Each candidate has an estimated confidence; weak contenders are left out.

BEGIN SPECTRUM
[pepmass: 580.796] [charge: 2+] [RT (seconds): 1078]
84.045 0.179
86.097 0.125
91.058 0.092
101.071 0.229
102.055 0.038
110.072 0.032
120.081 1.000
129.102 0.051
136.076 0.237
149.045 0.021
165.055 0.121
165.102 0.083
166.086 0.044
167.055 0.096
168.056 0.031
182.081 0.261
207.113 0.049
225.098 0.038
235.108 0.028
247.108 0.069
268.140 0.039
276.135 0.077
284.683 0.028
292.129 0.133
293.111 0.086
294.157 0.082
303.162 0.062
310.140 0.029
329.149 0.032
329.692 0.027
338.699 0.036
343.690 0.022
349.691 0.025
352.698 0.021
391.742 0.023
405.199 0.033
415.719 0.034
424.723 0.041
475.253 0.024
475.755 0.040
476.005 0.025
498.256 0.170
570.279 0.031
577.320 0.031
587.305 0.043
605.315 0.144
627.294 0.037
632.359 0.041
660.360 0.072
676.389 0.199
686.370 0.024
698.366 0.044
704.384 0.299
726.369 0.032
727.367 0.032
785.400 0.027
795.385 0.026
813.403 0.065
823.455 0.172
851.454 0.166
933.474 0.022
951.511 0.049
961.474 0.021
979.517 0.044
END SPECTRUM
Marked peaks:
182.081: y1
310.140: y2
405.199: b3
605.315: b5
303.162: b5++
704.384: b6
352.698: b6++
851.454: b7
979.517: b8
292.129: y2-H2O
293.111: y2-NH3
587.305: b5-H2O
294.157: b5-H2O++
686.370: b6-H2O
343.690: b6-H2O++
84.045: a1
577.320: a5
676.389: a6
823.455: a7
951.511: a8
276.135: internal-FQ
101.071: imm(Q)
110.072: imm(H)
120.081: imm(F)
136.076: imm(Y)
Assignment: [Gln->pyro-Glu]-QHRVTVFQY (confidence 98%)
Molecular formula: C54H77N15O14
Calculated mass: 1159.5774 Da
Matched intensity: 66%
Backbone bonds with an ion: 5 of 8
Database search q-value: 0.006
Source protein: Long-chain fatty acid transport protein 3 (SLC27A3, Q5K4L6)
Precursor neutral mass: 1159.577 Da
Stretches of unproven order: Q1-R3, V4-T5

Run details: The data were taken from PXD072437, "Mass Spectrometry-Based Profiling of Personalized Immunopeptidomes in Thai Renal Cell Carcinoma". Sampled organism(s): Homo sapiens. Sample preparation did not include digestion with a protease. The measurements were made on Q Exactive HF.